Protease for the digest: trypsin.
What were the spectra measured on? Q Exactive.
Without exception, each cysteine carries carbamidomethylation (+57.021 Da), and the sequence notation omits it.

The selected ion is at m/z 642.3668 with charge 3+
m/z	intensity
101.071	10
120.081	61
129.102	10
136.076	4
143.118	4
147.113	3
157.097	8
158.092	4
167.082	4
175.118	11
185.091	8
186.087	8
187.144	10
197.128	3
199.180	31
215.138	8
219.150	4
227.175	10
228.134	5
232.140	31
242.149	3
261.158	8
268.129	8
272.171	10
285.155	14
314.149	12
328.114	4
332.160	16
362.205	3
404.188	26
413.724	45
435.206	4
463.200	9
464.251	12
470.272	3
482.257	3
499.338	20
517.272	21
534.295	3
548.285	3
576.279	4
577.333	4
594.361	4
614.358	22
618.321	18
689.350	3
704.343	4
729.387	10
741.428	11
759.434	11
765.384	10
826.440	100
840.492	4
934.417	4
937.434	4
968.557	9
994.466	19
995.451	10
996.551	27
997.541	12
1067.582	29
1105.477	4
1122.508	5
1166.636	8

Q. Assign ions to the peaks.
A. 175.12 y(1) +R, 272.17 y(2) +P, 499.34 y(4) +VK, 614.36 y(5) +D, 729.39 y(6) +D, 826.44 y(7) +P, 413.72 y(7)²⁺, 996.55 y(9) +GL, 1067.58 y(10) +A, 534.30 y(10)²⁺, 186.09 b(2) +QG, 285.16 b(3) +V, 759.43 b(7), 268.13 b(3)-NH3, 482.26 b(5)-NH3, 594.36 b(6)-H2O, 741.43 b(7)-H2O, 840.49 b(8)-H2O, 968.56 b(10)-H2O, 101.07 a(1), 158.09 a(2), 129.10 internal GV-CO, 157.10 internal GV, 187.14 internal LT-CO, 197.13 internal LT-H2O, 215.14 internal LT, 228.13 internal VAG, 242.15 internal AGL, 261.16 internal LF, 328.11 internal PDD, 362.21 internal TLF, 120.08 Imm-F

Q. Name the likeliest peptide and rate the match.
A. QGVLTLFVAGLPDDVKPR
Posterior probability: 99%
Apparently also in the isolation window: IIPSFMIQGGDFTLGDGR (3+), giving 227.18 b(2), 232.14 y(2), 404.19 y(4), 517.27 y(5), 618.32 y(6), 765.38 y(7), 937.43 y(9), 1122.51 y(11)